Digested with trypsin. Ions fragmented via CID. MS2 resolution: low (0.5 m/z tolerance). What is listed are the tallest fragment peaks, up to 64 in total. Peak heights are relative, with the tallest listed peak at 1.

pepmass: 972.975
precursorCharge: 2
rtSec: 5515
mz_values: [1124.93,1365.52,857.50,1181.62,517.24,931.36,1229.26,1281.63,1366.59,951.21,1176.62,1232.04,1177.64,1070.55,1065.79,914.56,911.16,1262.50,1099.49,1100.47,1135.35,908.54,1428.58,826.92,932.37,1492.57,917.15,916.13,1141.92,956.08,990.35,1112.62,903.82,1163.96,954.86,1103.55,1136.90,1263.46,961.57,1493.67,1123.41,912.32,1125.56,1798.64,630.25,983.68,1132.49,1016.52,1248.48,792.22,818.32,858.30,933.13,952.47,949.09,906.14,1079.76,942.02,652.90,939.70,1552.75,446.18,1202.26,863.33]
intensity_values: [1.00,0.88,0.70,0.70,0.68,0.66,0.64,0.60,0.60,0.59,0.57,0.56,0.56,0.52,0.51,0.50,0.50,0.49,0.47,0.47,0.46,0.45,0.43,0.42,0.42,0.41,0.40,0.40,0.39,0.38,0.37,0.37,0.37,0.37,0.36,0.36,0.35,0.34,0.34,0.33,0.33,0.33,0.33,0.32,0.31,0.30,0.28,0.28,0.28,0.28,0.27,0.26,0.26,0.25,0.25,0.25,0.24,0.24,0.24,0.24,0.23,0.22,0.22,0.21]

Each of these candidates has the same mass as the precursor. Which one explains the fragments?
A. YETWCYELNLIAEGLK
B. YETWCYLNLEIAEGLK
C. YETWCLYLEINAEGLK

Option A: YETWCYELNLIAEGLK.

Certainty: high
Matched peaks: y4 446.18 | y5 517.24 | y6 630.25 | a6 818.32 | y14^2 826.92 | y8 857.50 | y9-H2O 952.47 | y10 1099.49 | b9 1202.26 | y11 1262.50 | y11 13C 1263.46 | y12 1365.52 | y12 13C 1366.59 | b11 1428.58 | b15 1798.64